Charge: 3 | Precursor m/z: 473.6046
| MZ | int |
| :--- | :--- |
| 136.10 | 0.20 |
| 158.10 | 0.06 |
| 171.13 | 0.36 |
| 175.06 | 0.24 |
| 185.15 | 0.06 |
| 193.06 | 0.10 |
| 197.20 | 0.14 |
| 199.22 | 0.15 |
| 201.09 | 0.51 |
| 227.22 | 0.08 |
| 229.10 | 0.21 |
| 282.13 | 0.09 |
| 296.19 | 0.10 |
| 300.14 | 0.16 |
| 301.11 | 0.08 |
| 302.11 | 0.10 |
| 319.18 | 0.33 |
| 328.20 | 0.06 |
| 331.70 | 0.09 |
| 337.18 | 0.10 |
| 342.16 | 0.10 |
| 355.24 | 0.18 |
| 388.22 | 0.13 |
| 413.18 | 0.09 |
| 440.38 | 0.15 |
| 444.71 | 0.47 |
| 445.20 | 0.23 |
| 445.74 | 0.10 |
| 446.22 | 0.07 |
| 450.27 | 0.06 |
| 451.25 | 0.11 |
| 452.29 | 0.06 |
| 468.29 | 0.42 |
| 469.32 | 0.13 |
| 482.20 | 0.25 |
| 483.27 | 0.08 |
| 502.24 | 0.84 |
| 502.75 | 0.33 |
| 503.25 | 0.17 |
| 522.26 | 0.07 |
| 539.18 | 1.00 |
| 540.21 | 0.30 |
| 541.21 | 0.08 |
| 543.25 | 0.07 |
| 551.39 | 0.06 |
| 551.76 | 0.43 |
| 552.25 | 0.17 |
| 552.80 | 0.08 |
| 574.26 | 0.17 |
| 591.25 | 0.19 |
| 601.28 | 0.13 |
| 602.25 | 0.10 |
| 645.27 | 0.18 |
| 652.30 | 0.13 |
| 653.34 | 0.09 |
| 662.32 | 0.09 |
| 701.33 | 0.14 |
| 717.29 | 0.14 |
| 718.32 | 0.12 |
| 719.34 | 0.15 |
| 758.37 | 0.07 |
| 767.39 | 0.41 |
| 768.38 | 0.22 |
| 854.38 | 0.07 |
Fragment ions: 175.06 -> y1 +R; 319.18 -> y3 +GS; 482.20 -> y4 +Y; 539.18 -> y5 +G; 652.30 -> y6 +L; 854.38 -> y8 +SD; 355.24 -> b3 +KLI; 468.29 -> b4 +I; 158.10 -> y1-NH3; 302.11 -> y3-NH3; 522.26 -> y5-NH3; 337.18 -> b3-H2O; 450.27 -> b4-H2O; 451.25 -> b4-NH3; 767.39 -> b7 or y7; 136.10 -> immonium Y; 483.27 -> y4 iso1; 540.21 -> y5 iso1
Best candidate: KLIIPSDLGYGSR
Estimated confidence: near certain
Also possible: -
PTMs: none; Molecular formula: C64H107N17O19; Precursor mass error: -0.7 ppm; Explained intensity: 35%; Bonds covered: 8 of 12; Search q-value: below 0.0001; Protein match: Peptidyl-prolyl cis-trans isomerase (Tery_1467, Q115R7); Protein positions: 168-180; Residues whose order the peaks leave open: K1-I3, S6-D7, G11-S12

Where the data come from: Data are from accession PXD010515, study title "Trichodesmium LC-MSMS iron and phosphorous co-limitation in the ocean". This one is from Trichodesmium erythraeum IMS101. Sample details: strain: IMS101. The protease used was trypsin. The data come from Orbitrap Fusion. Expect fragment mass errors of up to 0.5 m/z.